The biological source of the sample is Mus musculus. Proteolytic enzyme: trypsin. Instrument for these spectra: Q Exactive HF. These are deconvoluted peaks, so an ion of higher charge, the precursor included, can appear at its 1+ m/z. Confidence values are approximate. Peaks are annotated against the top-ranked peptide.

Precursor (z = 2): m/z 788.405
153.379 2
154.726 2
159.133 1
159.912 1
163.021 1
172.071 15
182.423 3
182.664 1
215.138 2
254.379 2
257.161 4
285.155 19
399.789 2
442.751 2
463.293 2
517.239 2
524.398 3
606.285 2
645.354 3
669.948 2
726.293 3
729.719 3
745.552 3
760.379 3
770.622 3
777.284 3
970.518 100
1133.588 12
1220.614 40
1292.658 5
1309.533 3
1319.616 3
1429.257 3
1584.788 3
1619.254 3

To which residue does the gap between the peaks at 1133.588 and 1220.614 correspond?
gap=87.026; residue=serine (S); residue mass=87.032

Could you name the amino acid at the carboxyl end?
Arginine, written R.

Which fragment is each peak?
645.35: y5 | 760.38: y6 +D | 970.52: y8 +PI | 1133.59: y9 +Y | 1220.61: y10 +S | 172.07: b2 +GN | 285.16: b3 +L | 606.29: b6 +ASY | 257.16: a3

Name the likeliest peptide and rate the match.
GNLASYPIDELVER
Estimated confidence: 99%

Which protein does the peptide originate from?
Threonylcarbamoyladenosine tRNA methylthiotransferase (Cdkal1, Q91WE6), residues 227 to 240.

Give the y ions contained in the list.
y5, y6, y8, y9 and y10.

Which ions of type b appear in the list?
b2, b3 and b6.

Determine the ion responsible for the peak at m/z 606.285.
That peak, m/z 606.285, is b6: the first 6 residues (GNLASY), charge 1+.